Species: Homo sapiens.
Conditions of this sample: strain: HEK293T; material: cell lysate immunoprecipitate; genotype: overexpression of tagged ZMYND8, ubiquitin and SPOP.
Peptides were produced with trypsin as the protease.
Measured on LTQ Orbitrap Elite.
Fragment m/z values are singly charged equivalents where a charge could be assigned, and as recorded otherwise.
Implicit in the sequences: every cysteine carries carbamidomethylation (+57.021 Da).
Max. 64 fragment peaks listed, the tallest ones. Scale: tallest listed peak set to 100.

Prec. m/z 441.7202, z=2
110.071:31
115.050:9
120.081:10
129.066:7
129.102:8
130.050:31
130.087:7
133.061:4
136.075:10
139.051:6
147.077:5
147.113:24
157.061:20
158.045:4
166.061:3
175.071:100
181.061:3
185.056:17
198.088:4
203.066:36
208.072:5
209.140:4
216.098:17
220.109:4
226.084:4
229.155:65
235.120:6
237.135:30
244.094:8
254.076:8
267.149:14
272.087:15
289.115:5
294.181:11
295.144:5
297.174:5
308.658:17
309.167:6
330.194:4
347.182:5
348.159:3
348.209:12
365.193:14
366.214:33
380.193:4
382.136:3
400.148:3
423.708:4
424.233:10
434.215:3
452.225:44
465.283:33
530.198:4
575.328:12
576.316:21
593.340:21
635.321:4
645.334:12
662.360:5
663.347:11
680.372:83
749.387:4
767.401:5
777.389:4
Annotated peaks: 175.071 [a2] | 680.372 [y6] | 229.155 [y2] | 452.225 [SQVH internal] | 203.066 [b2] | 465.283 [y4] | 366.214 [y3] | 110.071 [immonium H] | 237.135 [VH internal] | 576.316 [y5-17] | 593.340 [y5] | 216.098 [SQ internal] | 185.056 [b2-18] | 272.087 [b3-18] | 365.193 [QVH internal] | 663.347 [y6-17] | 235.120 [HP internal] | 767.401 [y7] | 297.174 [y5^2+] | 662.360 [y6-18] | 749.387 [y7-18] | 198.088 [SQ-18 internal] | 209.140 [VH-28 internal] | 400.148 [b4-18]
Best candidate: DSSQVHPL, confident, 99%
Mods: none
Precursor error: +1.8 ppm
Cleavages seen: 6 of 7
Source protein: ATP-dependent RNA helicase DHX30 (DHX30, Q7L2E3)
Measured neutral mass: 881.426 Da
Specificity: one end was not made by the enzyme